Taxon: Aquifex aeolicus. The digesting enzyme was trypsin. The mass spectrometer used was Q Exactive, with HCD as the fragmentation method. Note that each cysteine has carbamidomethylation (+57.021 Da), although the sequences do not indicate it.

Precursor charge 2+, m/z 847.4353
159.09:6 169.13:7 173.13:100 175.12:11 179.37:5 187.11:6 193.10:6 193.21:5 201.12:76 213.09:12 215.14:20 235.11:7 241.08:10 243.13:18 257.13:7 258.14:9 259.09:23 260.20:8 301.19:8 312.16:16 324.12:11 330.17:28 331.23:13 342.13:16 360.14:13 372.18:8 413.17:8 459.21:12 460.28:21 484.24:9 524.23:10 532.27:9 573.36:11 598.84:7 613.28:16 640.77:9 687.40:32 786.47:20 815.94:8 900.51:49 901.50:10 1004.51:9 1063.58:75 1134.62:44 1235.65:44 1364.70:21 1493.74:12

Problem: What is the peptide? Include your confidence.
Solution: SLEETAYNVNLEALK
Match probability: 99%
Lower-ranked matches: none

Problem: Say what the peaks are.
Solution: 173.13 = a2 | 201.12 = b2 | 215.14 = int LE-CO | 235.11 = int AY | 241.08 = int EE-H2O | 243.13 = int LE | 259.09 = int EE | 260.20 = y2 | 312.16 = b3-H2O | 330.17 = b3 | 331.23 = y3 | 342.13 = int EET-H2O | 360.14 = int EET | 372.18 = int LEE | 459.21 = b4 | 460.28 = y4 | 573.36 = y5 | 613.28 = b6-H2O | 687.40 = y6 | 786.47 = y7 | 900.51 = y8 | 1063.58 = y9 | 1134.62 = y10 | 1235.65 = y11 | 1364.70 = y12 | 1493.74 = y13

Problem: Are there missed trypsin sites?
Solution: Missed cleavages: none.

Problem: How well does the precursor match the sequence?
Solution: Since the calculated m/z is 847.4358, the error works out to -0.6 ppm.